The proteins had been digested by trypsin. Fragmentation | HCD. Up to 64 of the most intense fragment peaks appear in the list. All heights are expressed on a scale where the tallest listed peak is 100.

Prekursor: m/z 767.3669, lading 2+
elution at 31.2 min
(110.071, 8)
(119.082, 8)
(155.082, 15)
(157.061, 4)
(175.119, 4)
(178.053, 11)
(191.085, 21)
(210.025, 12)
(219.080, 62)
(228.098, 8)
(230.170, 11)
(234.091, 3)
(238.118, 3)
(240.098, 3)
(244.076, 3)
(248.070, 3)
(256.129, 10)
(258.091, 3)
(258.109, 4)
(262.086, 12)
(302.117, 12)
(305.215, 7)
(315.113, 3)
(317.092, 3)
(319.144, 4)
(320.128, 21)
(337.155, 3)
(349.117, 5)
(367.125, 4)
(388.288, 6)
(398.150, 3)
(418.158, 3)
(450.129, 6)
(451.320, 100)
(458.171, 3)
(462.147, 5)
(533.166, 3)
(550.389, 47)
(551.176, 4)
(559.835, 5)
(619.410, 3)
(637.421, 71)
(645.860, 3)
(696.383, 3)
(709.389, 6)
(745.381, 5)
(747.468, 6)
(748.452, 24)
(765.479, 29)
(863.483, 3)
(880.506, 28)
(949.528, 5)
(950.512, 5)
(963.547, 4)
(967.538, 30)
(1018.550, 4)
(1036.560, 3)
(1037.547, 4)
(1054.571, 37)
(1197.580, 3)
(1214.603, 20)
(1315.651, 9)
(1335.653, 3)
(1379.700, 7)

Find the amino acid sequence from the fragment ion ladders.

The neutral mass is 1532.719 Da for the 2+ precursor at m/z 767.3669.

y series from the C-terminal end, starting value H2O + H+ (19.018):
y1 451.320: +432.302 = K(+304.21)
y2 550.389: +99.069 = V
y3 637.421: +87.032 = S
y4 765.479: +128.058 = Q
y5 880.506: +115.027 = D
y6 967.538: +87.032 = S
y7 1054.571: +87.033 = S
y8 1214.603: +160.032 = C(+57.02)
y9 1315.651: +101.048 = T
Remainder from the last y ion to MH+: 218.08 = a gap that may be A + M(+15.99), or M + S (this step gives no order)

We read the b series from the N-terminus, starting from a proton (1.007):
b2 219.080: +218.073 = a gap that may be A + M(+15.99), or M + S (this step gives no order)
b3 320.128: +101.048 = T

Reading, N- to C-terminus: [218.073]TC(cam)SSDQSVK(tmtpro) (unresolved stretches are given as masses).

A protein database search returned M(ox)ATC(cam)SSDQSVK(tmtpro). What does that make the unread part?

The gap of 218.073 is M(ox)A, calculated 218.073.
Its calculated mass is 1532.714 Da, and the precursor gives 1532.719.

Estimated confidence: 0.99
Ion assignments: 451.32 is y1; 637.42 is y3; 219.08 is b2; 550.39 is y2; 1054.57 is y7; 967.54 is y6; 765.48 is y4; 880.51 is y5; 748.45 is y4-NH3; 191.09 is a2; 320.13 is b3; 1214.60 is y8; 155.08 is b2-CH4SO; 302.12 is b3-H2O; 262.09 is internal TC(cam); 256.13 is b3-CH4SO; 1315.65 is y9; 305.22 is cleaved tag; 450.13 is internal C(cam)SSD; 747.47 is y4-H2O; 949.53 is y6-H2O; 462.15 is b4-H2O; 950.51 is y6-NH3; 349.12 is internal TC(cam)S; 1037.55 is y7-NH3; 248.07 is internal C(cam)S; 1197.58 is y8-NH3; 418.16 is internal SSDQ; 1036.56 is y7-H2O; 863.48 is y5-NH3; 234.09 is internal TC(cam)-CO; 619.41 is y3-H2O; 244.08 is internal TC(cam)-H2O